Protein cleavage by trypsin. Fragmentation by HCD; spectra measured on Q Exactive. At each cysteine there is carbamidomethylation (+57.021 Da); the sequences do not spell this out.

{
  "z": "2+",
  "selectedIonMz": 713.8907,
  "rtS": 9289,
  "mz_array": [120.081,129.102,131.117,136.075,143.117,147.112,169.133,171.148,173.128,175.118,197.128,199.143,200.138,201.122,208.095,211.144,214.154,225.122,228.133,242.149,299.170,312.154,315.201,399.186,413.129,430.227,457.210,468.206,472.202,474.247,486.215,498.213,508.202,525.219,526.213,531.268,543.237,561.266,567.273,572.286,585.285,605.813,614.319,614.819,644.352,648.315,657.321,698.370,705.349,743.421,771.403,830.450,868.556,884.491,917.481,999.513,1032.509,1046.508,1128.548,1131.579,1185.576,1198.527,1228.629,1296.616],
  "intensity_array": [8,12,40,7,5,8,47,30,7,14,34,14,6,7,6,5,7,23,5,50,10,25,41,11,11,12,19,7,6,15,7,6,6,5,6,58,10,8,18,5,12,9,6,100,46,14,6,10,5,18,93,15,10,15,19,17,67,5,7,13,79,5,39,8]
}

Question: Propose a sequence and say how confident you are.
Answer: VVPVDSSVLGPMAR
Confidence: confident
Alternatives: n/a

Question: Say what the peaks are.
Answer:
171.148 a2
175.118 y1
199.143 b2
312.154 int PVD
399.186 int PVDS
474.247 y4
486.215 int PVDSS
531.268 y5
585.285 int PVDSSV
605.813 y12-H2O(2+)
614.819 y12(2+)
644.352 y6
743.421 y7
830.450 y8
917.481 y9
1032.509 y10
1131.579 y11
1228.629 y12
Likely also present: LQGEDIPLMDPAK, charge 2, m/z 713.86; its peaks: y1 147.112, b2 242.149, b3 299.170, y3 315.201, y4 430.227, b5 543.237, y5 561.266, y7 771.403, y8 884.491, y9 999.513, y10 1128.548, y11 1185.576